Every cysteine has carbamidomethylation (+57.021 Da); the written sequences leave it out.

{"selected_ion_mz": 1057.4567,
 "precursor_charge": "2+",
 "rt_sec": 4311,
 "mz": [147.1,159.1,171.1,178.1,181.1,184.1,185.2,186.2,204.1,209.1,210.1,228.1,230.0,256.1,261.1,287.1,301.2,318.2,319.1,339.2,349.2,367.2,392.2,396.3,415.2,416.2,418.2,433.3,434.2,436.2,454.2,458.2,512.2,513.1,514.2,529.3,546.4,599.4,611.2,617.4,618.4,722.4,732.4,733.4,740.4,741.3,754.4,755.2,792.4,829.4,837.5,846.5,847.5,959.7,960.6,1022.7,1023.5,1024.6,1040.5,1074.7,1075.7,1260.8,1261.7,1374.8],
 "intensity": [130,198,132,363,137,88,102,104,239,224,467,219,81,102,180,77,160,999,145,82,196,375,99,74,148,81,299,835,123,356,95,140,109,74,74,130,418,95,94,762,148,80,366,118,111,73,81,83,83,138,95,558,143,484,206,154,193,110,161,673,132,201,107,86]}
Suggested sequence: [Gln->pyro-Glu]-QPGTSGNDNWDLNDALDGGGK (0.99)
Monoisotopic mass: 2112.8985 Da
Precursor mass error: +0.2 ppm
Intensity explained: 74%
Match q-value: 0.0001
Precursor neutral mass: 2112.899 Da
Peak identities: y1 (147.1); immonium W (159.1); a2 (181.1); y2-H2O (186.2); y2 (204.1); b2 (209.1); y3 (261.1); y4-NH3 (301.2); y4 (318.2); a4 (339.2); b4-H2O (349.2); b4 (367.2); y5-H2O (415.2); y5 (433.3); y5 isotope (434.2); b5-H2O (436.2); b5 (454.2); y6 (546.4); y7-H2O (599.4); y7 (617.4); y7 isotope (618.4); b8-H2O (722.4); y8 (732.4); y8 isotope (733.4); b8 (740.4); y9-NH3 (829.4); b9-NH3 (837.5); y9 (846.5); y9 isotope (847.5); y10 (959.7); y10 isotope (960.6); b10-NH3 (1023.5); b10-NH3 isotope (1024.6); b10 (1040.5); y11 (1074.7); y11 isotope (1075.7); y12 (1260.8); y12 isotope (1261.7); y13 (1374.8)

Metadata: Digestion was done with trypsin. Fragmentation by HCD. Fragment masses are of low resolution, good to about 0.5 m/z.